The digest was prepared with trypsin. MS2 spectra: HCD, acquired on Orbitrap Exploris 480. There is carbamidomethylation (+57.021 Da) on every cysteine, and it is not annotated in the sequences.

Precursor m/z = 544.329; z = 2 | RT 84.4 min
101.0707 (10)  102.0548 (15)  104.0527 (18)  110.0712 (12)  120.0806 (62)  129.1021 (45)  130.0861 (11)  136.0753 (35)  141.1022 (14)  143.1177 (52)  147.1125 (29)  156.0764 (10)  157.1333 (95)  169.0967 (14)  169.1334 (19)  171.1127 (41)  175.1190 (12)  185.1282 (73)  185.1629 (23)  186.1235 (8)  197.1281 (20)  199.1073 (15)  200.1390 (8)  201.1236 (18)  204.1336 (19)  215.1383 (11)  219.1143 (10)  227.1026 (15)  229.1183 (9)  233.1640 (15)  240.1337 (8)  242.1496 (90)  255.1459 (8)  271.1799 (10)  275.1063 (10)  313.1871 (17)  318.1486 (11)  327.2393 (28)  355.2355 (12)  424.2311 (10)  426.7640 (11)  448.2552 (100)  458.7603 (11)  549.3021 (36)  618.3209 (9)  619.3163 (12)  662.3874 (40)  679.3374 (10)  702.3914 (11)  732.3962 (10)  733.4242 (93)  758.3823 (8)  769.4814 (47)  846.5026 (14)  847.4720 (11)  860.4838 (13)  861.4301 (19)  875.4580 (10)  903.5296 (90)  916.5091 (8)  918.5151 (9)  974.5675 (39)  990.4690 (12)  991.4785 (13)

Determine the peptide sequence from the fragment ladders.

The precursor at m/z 544.329, charge 2+, has a neutral mass of 1086.643 Da.

Starting from water plus a proton (19.018), the y series reads from the C-terminus:
y1 147.1125: +128.0947 = K
y2 204.1336: +57.0211 = G
y4 448.2552: +244.1216 = a mass that would fit F + P, or L/I + M
y5 549.3021: +101.0469 = T
y6 662.3874: +113.0853 = L/I
y7 733.4242: +71.0368 = A
y8 846.5026: +113.0784 = L/I
y9 903.5296: +57.0270 = G
y10 974.5675: +71.0379 = A
Mass difference, last y ion to MH+: 113.08 = L/I

b ladder, starting at 1.007 for a proton, read from the N-terminus:
b2 185.1282: +184.1209 = a mass that would fit A + L/I
b3 242.1496: +57.0214 = G
b4 355.2355: +113.0859 = L/I

What the steps support is LAGLALT(244.1216 Da)GK; they leave the rest open. Each L may be isoleucine.

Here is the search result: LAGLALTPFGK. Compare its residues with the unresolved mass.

Gap 244.1216 -> PF (244.121)
Whole peptide: calculated 1086.644 Da, measured 1086.643.

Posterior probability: 99%
Assignments: y_4 (448.26), a_2 (157.13), y_7 (733.42), b_3 (242.15), y_9 (903.53), b_2 (185.13), Imm-F (120.08), int GL-CO (143.12), y_1-H2O (129.10), int GL (171.11), y_6 (662.39), y_10 (974.57), y_5 (549.30), y_1 (147.11), a_4 (327.24), int LT-H2O (197.13), y_2 (204.13), int AGLA (313.19), int TP (199.11), y_8 (846.50), b_4 (355.24), y_1-NH3 (130.09), int LT (215.14), y_2-H2O (186.12)